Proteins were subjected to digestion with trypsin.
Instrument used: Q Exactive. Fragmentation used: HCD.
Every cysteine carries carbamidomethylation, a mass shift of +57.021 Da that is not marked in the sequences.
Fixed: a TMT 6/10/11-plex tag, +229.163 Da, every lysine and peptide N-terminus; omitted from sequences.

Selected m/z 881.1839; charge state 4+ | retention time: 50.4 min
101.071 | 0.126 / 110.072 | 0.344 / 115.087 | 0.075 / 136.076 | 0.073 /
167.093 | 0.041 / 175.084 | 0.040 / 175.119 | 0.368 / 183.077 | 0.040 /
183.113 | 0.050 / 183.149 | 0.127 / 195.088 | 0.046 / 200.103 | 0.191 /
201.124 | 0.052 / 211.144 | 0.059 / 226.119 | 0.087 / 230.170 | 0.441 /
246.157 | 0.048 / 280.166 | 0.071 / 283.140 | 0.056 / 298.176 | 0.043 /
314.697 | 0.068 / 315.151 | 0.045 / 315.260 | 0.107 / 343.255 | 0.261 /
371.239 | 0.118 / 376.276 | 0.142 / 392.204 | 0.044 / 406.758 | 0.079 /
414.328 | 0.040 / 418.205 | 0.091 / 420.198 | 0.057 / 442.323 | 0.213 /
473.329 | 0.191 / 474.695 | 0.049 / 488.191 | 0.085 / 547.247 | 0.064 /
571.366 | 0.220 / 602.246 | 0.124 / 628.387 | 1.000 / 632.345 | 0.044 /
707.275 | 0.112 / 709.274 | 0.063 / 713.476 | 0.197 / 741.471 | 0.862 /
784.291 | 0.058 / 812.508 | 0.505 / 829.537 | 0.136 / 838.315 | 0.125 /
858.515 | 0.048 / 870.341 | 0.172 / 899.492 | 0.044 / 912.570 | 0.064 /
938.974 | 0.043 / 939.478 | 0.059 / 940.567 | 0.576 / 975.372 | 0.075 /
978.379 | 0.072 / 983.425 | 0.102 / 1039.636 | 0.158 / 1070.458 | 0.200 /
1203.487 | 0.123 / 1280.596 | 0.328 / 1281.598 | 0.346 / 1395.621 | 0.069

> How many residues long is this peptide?
28 residues.

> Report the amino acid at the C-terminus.
Residue: arginine (R).

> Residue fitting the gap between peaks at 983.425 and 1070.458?
The difference is 87.033, which corresponds to serine (S), residue mass 87.032.

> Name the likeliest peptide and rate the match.
LVEGLAQVPQGHCEEHLDPLSIYCEQDR (prob. 0.99)

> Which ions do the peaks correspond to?
628.387 (b4) | 741.471 (b5) | 940.567 (b7) | 812.508 (b6) | 230.170 (cleaved tag) | 175.119 (y1) | 1281.598 (y10 isotope) | 110.072 (imm H) | 1280.596 (y10) | 343.255 (b1) | 571.366 (b3) | 442.323 (b2) | 1070.458 (y8) | 713.476 (a5) | 200.103 (internal AQ) | 870.341 (y6) | 1039.636 (b8) | 183.149 (internal PL-CO) | 101.071 (imm Q) | 707.275 (y5) | 315.260 (a1) | 983.425 (y7) | 418.205 (y3) | 226.119 (internal PQ) | 136.076 (imm Y) | 280.166 (internal PLS-H2O) | 1395.621 (y11) | 547.247 (y4) | 912.570 (a7) | 709.274 (internal PQGHCE) | 939.478 (b15²⁺ isotope) | 211.144 (internal PL) | 420.198 (internal PQGH) | 283.140 (internal PQG) | 201.124 (internal LS) | 183.113 (internal LS-H2O) | 195.088 (internal GH) | 298.176 (internal PLS) | 938.974 (b15²⁺) | 167.093 (internal GH-CO) | 414.328 (a2)

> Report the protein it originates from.
Tripartite motif-containing protein 72 (Trim72, Q1XH17), residues 74 to 101.

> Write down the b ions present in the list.
b1, b2, b3, b4, b5, b6, b7, b8 and b15.

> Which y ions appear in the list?
y1, y3, y4, y5, y6, y7, y8, y10 and y11.